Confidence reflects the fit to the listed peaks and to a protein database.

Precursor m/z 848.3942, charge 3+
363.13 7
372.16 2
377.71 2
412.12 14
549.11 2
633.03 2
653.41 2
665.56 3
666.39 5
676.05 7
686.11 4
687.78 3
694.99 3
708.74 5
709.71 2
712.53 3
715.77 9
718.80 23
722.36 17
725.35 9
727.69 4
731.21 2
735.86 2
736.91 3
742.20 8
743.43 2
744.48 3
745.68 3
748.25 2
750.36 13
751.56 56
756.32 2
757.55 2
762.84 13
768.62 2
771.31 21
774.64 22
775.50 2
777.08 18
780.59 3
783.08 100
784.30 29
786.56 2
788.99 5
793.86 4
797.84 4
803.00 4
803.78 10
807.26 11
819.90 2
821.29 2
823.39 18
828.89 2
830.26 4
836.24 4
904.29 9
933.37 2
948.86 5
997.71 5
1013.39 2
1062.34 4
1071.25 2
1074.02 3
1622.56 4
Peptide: [+229.1629]-S[+79.9663]K[+229.1629]S[+79.9663]PPK[+229.1629]S[+79.9663]PEEEGAVSS
Assignment confidence: high, 99%
Calculated mass: 2542.1615 Da
Mass error: -0.3 ppm
Matched intensity: 37%
Source protein: Serine/arginine-rich splicing factor 2 (SRSF2, Q01130)
Protein positions: 206-221
Fragment annotation: y4 = 363.13 | y6 = 549.11 | y8 = 807.26 | y9 = 904.29 | y10 = 1071.25 | y15(2+) = 1074.02 | b6(2+) = 736.91 | b9(2+) = 933.37 | b11(2+) = 1062.34 | b13(3+) = 751.56 | y13-H3PO4(2+) = 762.84 | b3-H3PO4 = 823.39 | b3-H3PO4(2+) = 412.12 | b6-H3PO4(2+) = 687.78 | b7-H3PO4(2+) = 771.31 | b8-H3PO4(2+) = 819.90 | b10-H3PO4(2+) = 948.86 | b11-H3PO4(2+) = 1013.39 | b13-H3PO4(3+) = 718.80

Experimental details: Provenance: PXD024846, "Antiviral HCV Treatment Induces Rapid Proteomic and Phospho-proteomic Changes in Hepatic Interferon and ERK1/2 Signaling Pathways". Taxon: Homo sapiens. MS used: Orbitrap Fusion. Fragment tolerance: 0.5 m/z.